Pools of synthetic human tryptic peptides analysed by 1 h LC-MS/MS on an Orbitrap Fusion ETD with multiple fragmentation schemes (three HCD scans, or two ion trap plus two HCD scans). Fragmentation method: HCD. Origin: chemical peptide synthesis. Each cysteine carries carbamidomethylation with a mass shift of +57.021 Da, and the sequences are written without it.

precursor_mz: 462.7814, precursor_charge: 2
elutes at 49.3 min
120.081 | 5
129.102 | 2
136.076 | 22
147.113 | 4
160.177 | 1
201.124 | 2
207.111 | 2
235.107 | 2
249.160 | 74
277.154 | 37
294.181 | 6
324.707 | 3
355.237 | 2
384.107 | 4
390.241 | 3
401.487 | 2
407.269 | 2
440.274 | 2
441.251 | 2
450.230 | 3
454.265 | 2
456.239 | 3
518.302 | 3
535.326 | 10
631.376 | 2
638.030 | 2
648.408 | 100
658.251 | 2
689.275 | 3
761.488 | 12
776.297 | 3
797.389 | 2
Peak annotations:
m/z 120.081: imm F
m/z 129.102: y1-H2O+
m/z 136.076: imm Y
m/z 147.113: y1+
m/z 249.160: a2+
m/z 277.154: b2+
m/z 294.181: y2+
m/z 324.707: y5++
m/z 355.237: ILQ internal
m/z 390.241: b3+
m/z 407.269: y3+
m/z 454.265: p-NH3++
m/z 518.302: b4+
m/z 535.326: y4+
m/z 631.376: b5+
m/z 648.408: y5+
m/z 761.488: y6+
First choice: YILQLFK
Probability: 99%
Close rivals: none
Modified residues: none
Formula: C47H73N9O10
Monoisotopic mass: 923.5480 Da
Bond coverage: 6 of 6
Order not shown by the fragments: none